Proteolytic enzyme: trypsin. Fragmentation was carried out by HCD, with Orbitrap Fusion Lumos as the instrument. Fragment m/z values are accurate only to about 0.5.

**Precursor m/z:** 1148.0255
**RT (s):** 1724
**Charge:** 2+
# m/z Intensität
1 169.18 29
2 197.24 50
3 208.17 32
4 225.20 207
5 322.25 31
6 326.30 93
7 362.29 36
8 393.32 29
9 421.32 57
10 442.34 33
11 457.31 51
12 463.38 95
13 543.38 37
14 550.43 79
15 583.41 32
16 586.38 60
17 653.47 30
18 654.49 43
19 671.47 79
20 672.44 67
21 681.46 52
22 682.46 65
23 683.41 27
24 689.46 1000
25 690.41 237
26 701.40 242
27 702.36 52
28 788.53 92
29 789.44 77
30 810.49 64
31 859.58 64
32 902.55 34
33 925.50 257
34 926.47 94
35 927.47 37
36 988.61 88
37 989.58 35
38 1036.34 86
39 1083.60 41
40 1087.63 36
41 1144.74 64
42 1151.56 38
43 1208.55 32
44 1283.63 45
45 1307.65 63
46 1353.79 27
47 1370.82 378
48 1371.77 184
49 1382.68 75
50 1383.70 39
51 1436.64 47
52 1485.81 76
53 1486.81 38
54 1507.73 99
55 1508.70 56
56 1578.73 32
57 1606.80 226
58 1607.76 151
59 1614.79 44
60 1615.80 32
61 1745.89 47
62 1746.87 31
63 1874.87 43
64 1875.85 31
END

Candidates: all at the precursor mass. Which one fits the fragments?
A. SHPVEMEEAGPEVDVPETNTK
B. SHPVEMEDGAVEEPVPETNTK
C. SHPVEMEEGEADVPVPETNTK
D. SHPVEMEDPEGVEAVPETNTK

The answer is D. Totals of matched b and y ions: 17 for A, 19 for B, 17 for C and 28 for D.

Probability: 99%
Annotation:
362.29: y3
463.38: y4
689.46: y6
788.53: y7
859.58: y8
988.61: y9
1087.63: y10
1144.74: y11
1370.82: y13
1485.81: y14
1614.79: y15
1745.89: y16
1874.87: y17
1036.34: y19++
225.20: b2
322.25: b3
421.32: b4
550.43: b5
681.46: b6
810.49: b7
925.50: b8
1151.56: b10
1208.55: b11
1307.65: b12
1436.64: b13
1507.73: b14
1606.80: b15
671.47: y6-H2O
1353.79: y13-NH3
208.17: b2-NH3
197.24: a2
393.32: a4
653.47: a6
1578.73: a15
690.41: y6 M+1
926.47: b8 M+1
989.58: y9 M+1
1371.77: y13 M+1
1486.81: y14 M+1
1508.70: b14 M+1
1607.76: b15 M+1
1615.80: y15 M+1
1746.87: y16 M+1
1875.85: y17 M+1